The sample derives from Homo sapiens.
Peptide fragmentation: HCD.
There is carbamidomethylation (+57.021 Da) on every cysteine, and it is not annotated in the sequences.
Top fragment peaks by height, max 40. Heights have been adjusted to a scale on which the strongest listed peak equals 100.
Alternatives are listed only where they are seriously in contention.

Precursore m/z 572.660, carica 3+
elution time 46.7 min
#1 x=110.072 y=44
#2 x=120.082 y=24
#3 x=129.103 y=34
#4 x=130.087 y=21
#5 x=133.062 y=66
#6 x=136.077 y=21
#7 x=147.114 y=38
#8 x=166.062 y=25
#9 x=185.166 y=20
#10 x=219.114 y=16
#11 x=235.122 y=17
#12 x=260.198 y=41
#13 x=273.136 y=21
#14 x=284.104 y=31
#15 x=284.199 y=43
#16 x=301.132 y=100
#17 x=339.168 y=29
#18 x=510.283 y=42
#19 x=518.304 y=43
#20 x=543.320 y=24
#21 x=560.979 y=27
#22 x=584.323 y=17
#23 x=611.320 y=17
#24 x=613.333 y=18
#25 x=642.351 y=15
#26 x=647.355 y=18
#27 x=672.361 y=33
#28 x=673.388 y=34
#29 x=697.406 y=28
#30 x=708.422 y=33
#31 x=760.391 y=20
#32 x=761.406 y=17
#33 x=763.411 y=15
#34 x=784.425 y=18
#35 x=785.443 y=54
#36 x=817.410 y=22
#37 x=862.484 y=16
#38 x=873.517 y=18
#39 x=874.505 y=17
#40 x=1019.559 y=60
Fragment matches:
| m/z | ion |
|---|---|
| 110.072 | imm(H) |
| 129.103 | y1-H2O |
| 130.087 | y1-NH3 |
| 136.077 | imm(Y) |
| 147.114 | y1 |
| 235.122 | int(PH) |
| 260.198 | y2 |
| 273.136 | a2 |
| 284.199 | int(GLL) |
| 301.132 | b2 |
| 510.283 | y9(2+) |
| 518.304 | y14(3+) |
| 543.320 | y5 |
| 584.323 | b5 |
| 672.361 | y6 |
| 697.406 | b6 |
| 708.422 | y13(2+) |
| 785.443 | y7 |
| 1019.559 | y9 |
Possible peptides: {"YHGLLLPHIEGPEIK": "99%"}
Modifications: none
Calculated monoisotopic mass: 1714.9406 Da
Cleavages seen: 9 of 14
Source protein: Myotubularin-related protein 12 (MTMR12, Q9C0I1)
Measured neutral mass: 1714.958 Da
Stretches of unproven order: G3-L5, P7-H8, G11-E13